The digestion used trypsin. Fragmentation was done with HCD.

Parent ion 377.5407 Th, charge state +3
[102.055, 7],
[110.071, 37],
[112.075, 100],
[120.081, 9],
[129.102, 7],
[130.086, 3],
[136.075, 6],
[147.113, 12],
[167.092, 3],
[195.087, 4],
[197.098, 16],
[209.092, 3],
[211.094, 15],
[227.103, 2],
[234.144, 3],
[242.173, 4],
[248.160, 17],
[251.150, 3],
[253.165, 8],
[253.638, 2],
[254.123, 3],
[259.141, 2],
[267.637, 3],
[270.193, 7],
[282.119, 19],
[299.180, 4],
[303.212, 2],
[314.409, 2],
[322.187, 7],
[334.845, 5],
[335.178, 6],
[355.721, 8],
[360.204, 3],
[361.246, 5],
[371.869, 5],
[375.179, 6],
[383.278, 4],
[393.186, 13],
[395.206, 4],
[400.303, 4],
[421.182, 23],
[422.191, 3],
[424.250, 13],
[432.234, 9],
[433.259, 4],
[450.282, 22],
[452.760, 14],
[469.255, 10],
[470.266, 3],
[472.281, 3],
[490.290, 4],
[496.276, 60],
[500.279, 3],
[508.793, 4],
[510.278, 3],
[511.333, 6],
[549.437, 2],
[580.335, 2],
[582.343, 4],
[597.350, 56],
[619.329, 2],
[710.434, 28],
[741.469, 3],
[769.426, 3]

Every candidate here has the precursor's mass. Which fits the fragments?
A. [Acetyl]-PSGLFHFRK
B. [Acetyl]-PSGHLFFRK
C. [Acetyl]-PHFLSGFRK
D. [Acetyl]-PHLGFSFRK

Answer: B
How many b and y ions match? 7 for A, 14 for B, 4 for C and 4 for D.

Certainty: high, 99%
Ion assignments: y(1) = 147.113 | y(2) = 303.212 | y(3) = 450.282 | y(4) = 597.350 | y(4)++ = 299.180 | y(5) = 710.434 | y(5)++ = 355.721 | y(6)++ = 424.250 | y(7)++ = 452.760 | y(8)++ = 496.276 | b(2) = 227.103 | b(4) = 421.182 | b(4)++ = 211.094 | b(5)++ = 267.637 | y(1)-H2O = 129.102 | y(1)-NH3 = 130.086 | y(3)-NH3 = 433.259 | b(2)-H2O = 209.092 | a(1) = 112.075 | a(4) = 393.186 | p-NH3+++ = 371.869 | internal-GH-CO = 167.092 | internal-GH = 195.087 | internal-HL = 251.150 | internal-SGH = 282.119 | internal-SGHL = 395.206 | imm. H = 110.071 | imm. F = 120.081
Further peaks fit a co-eluting peptide: LRLQEEITK/3 at m/z 377.22, with y(2) = 248.160 | b(2) = 270.193 | y(3) = 361.246 | b(3) = 383.278 | y(4) = 490.290 | b(4) = 511.333 | y(5) = 619.329